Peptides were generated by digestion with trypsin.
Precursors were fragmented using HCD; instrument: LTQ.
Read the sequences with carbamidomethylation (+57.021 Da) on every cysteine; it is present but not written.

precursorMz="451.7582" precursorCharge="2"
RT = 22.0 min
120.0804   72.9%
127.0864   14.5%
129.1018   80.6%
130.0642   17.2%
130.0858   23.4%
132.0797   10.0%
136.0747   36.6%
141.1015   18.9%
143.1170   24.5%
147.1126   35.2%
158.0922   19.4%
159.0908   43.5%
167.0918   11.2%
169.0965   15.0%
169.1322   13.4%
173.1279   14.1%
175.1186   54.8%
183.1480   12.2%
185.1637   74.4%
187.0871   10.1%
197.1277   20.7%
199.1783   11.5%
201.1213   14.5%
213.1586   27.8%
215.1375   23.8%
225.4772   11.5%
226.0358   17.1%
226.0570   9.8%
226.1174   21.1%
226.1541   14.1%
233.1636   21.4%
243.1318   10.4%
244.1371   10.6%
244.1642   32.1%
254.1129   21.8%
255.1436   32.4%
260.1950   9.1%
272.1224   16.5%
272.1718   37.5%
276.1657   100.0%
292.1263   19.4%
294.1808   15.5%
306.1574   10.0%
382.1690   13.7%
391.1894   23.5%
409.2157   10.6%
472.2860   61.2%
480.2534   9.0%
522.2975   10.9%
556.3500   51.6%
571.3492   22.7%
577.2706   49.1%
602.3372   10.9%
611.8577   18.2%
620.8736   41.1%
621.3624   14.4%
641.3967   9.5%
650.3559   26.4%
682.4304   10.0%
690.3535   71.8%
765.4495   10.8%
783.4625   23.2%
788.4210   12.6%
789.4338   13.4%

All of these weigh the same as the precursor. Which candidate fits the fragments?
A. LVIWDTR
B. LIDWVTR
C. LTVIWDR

Candidate A.

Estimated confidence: 99%
Fragment ions: [(276.1657, "y2"), (185.1637, "a2"), (690.3535, "y5"), (175.1186, "y1"), (577.2706, "y4"), (159.0908, "immonium W"), (213.1586, "b2"), (391.1894, "y3"), (158.0922, "y1-NH3")]